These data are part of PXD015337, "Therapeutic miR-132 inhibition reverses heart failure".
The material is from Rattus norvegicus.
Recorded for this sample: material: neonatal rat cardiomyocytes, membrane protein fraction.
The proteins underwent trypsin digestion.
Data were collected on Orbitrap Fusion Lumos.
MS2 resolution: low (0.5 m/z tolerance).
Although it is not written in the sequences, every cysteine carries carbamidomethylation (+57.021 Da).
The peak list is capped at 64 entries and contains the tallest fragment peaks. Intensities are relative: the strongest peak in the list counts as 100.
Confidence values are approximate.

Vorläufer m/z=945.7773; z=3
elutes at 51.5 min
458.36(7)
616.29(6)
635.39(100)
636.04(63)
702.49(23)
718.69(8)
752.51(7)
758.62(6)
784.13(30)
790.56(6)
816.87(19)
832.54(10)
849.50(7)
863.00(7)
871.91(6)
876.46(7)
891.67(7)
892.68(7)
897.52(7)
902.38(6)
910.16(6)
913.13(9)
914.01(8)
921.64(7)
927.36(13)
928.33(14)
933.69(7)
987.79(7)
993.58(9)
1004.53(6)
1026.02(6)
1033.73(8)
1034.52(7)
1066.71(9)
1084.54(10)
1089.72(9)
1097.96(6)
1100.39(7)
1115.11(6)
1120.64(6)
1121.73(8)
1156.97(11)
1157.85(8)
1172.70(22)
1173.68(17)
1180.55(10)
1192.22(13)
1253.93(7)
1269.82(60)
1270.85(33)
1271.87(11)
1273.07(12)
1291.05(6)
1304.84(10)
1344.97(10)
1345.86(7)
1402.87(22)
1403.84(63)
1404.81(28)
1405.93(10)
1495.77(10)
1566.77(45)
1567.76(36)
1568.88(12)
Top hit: MPTFESEETKDAEAPPAQNSQLTWK - probable
Mods: none; Formula: C123H187N31O44S; Calculated mass: 2834.3069 Da; Explained intensity: 42%; Bonds covered: 9 of 24; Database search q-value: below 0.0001; Protein match: Striatin-3 (Strn3, P58405); Location: 147-171; Neutral mass: 2834.310 Da; Order taken from the database: P2-T3, F4-T9, D11-E13, P16-A17, N19-K25
Peak assignments:
| m/z | ion |
|---|---|
| 876.46 | y7 |
| 1004.53 | y8 |
| 1172.70 | y10 |
| 1269.82 | y11 |
| 635.39 | y11²⁺ |
| 892.68 | y16²⁺ |
| 1253.93 | y22²⁺ |
| 902.38 | y24³⁺ |
| 1180.55 | b10 |
| 1495.77 | b13 |
| 1566.77 | b14 |
| 784.13 | b14²⁺ |
| 832.54 | b15²⁺ |
| 1173.68 | y10+i |
| 1270.85 | y11+i |
| 1567.76 | b14+i |